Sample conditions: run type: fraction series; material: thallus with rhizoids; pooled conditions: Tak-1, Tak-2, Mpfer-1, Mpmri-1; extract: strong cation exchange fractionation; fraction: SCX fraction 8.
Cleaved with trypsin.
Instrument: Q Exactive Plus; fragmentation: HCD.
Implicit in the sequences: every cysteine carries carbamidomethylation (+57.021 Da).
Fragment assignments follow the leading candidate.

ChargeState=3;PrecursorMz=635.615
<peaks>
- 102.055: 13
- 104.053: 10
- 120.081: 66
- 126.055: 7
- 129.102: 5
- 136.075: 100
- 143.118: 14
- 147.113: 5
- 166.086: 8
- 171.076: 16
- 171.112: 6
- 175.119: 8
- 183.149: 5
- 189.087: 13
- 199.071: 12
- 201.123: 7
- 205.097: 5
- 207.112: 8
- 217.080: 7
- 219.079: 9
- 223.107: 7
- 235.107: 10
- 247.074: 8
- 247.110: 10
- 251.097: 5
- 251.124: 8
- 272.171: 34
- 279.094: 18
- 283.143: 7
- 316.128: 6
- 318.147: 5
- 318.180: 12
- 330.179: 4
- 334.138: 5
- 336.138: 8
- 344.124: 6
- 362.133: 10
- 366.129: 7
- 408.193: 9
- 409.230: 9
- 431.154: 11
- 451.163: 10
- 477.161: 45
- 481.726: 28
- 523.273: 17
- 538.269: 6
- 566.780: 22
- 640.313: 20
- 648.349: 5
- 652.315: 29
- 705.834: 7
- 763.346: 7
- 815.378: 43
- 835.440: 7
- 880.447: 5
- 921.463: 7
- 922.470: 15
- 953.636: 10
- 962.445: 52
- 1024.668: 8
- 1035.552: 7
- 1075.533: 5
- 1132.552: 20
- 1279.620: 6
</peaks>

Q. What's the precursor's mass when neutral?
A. M = (m/z − 1.00728) × 3 = 1903.823 Da.

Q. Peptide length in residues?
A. Residues: 15.

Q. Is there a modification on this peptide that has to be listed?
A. Nope.

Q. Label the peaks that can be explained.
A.
175.119 → y1 +R
272.171 → y2 +P
409.230 → y3 +H
523.273 → y4 +N
652.315 → y5 +E
815.378 → y6 +Y
408.193 → y6 2+
962.445 → y7 +F
481.726 → y7 2+
1075.533 → y8 +I
538.269 → y8 2+
1132.552 → y9 +G
566.780 → y9 2+
1279.620 → y10 +F
640.313 → y10 2+
705.834 → y11 2+ +M
763.346 → y12 2+ +D
217.080 → b2 +ES
318.147 → y5-NH3 2+
199.071 → b2-H2O
362.133 → b3-H2O
477.161 → b4-H2O
102.055 → a1
189.087 → a2
143.118 → int. GI-CO
171.112 → int. GI
205.097 → int. FG
219.079 → int. DM-CO
247.074 → int. DM
279.094 → int. YD
318.180 → int. FGI
336.138 → int. MFG
366.129 → int. SYD
451.163 → int. DMFG
104.053 → immonium M
120.081 → immonium F
136.075 → immonium Y

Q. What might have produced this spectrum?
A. ESYDMFGIFYENHPR, probability 99%

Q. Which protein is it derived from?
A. NAD(P)H-quinone oxidoreductase subunit J, chloroplastic (ndhJ, A0A2Z6DT53), residues 124 to 138.